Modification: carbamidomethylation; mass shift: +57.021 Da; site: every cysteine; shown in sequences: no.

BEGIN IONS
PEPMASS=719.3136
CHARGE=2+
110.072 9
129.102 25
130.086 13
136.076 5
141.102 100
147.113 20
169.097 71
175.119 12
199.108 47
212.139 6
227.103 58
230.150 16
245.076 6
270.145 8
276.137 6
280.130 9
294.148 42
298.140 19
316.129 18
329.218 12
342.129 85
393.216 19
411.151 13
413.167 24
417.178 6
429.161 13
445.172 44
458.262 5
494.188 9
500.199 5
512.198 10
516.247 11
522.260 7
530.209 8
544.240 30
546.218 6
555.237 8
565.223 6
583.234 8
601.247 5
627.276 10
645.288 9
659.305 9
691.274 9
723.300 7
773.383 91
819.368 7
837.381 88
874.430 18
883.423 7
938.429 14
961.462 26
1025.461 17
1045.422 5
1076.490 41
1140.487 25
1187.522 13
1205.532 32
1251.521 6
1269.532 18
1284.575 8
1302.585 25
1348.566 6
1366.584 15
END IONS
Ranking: {"APEDSTPW[Dioxidation]EVM[Oxidation]K": 0.90}
Mods: dioxidation on W8 and oxidation on M11
Chemical formula: C61H92N14O24S
Share of listed intensity explained: 89%
Cleavages seen: 10 of 11
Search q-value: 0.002
Neutral mass: 1436.613 Da
Stretches of unproven order: P7-W8
Annotation: y1-H2O = 129.102, y1-NH3 = 130.086, a2 = 141.102, y1 = 147.113, b2 = 169.097, internal-TP = 199.108, internal-PE = 227.103, y2-CH4SO = 230.150, internal-ED = 245.076, a3 = 270.145, y2-H2O = 276.137, b3-H2O = 280.130, y2 = 294.148, b3 = 298.140, internal-PW[Dioxidation] = 316.129, y3-CH4SO = 329.218, internal-PED = 342.129, y3 = 393.216, b4 = 413.167, internal-TPW[Dioxidation] = 417.178, internal-PEDS = 429.161, internal-PW[Dioxidation]E = 445.172, y4-CH4SO = 458.262, b5 = 500.199, y4 = 522.260, internal-PEDST = 530.209, internal-PW[Dioxidation]EV = 544.240, internal-TPW[Dioxidation]E = 546.218, b6-H2O = 583.234, b6 = 601.247, internal-PW[Dioxidation]EVM[Oxidation] = 691.274, y5-NH3 = 723.300, y6-CH4SO = 773.383, y6-H2O = 819.368, y6 = 837.381, y7-CH4SO = 874.430, y7 = 938.429, y8-CH4SO = 961.462, y8 = 1025.461, y9-CH4SO = 1076.490, y9 = 1140.487, y10-CH4SO = 1205.532, y10-H2O = 1251.521, y10 = 1269.532, y11-CH4SO = 1302.585, y11-H2O = 1348.566, y11 = 1366.584

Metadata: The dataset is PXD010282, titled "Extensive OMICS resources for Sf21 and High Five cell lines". Species in the dataset: Spodoptera frugiperda and Trichoplusia ni. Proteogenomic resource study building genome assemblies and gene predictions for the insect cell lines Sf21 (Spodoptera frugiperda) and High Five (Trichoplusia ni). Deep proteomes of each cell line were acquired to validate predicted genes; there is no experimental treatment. Sample details: strain: Sf21; material: cells; extract: tryptic peptides, high pH reversed-phase prefractionated; method: MaxQuant Andromeda peak list, HCD FTMS. Protein digestion was performed with trypsin. Where isotope peaks gave a fragment's charge, it was converted to its singly charged m/z.